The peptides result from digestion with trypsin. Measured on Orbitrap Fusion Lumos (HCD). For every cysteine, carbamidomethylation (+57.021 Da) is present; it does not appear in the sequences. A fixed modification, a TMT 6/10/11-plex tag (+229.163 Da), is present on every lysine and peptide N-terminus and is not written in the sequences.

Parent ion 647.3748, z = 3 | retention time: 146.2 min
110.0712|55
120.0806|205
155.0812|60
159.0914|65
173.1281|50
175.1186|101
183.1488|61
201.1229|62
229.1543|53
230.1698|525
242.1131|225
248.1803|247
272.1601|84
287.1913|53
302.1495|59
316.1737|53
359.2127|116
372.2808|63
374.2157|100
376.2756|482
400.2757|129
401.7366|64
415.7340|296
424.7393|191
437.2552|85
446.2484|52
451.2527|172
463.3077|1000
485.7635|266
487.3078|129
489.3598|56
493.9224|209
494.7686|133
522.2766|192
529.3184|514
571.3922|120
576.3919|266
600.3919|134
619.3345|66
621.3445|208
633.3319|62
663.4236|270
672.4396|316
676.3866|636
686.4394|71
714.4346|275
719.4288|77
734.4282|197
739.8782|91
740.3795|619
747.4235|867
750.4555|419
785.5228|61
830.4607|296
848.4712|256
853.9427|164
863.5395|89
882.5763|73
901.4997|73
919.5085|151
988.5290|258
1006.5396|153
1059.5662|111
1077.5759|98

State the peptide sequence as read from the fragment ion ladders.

Precursor neutral mass is 1939.103 Da (m/z 647.3748, charge state 3+).

y series read C-terminus first; origin at water plus a proton (19.018):
y1 376.2756: +357.2578 = K(+229.16)
y2 463.3077: +87.0321 = S
y3 576.3919: +113.0842 = L/I
y4 663.4236: +87.0317 = S
y5 750.4555: +87.0319 = S
y6 863.5395: +113.0840 = L/I
Interval from the last y ion to the full peptide (MH+): 1076.57 = a stretch of undetermined residues

b series, N-terminal residue first, counted from a proton (1.007):
b1 287.1913: +286.1840 = G with the terminal +229.16
b2 400.2757: +113.0844 = L/I
b3 529.3184: +129.0427 = E
b4 676.3866: +147.0682 = F
b5 747.4235: +71.0369 = A
b6 848.4712: +101.0477 = T
b7 919.5085: +71.0373 = A
b8 1006.5396: +87.0311 = S
b9 1077.5759: +71.0363 = A

The spectrum is assigned to GIEFATASALSSISK, calculated mass 1939.103 Da. Note that the steps do not separate L from I.

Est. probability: 0.99
Explained peaks: 120.0806 immonium F, 173.1281 int(LS-CO), 201.1229 int(LS), 230.1698 cleaved tag, 272.1601 int(SAL), 287.1913 b1, 372.2808 a2, 376.2756 y1, 400.2757 b2, 463.3077 y2, 529.3184 b3, 576.3919 y3, 663.4236 y4, 676.3866 b4, 719.4288 a5, 747.4235 b5, 750.4555 y5, 830.4607 b6-H2O, 848.4712 b6, 863.5395 y6, 901.4997 b7-H2O, 919.5085 b7, 988.5290 b8-H2O, 1006.5396 b8, 1059.5662 b9-H2O, 1077.5759 b9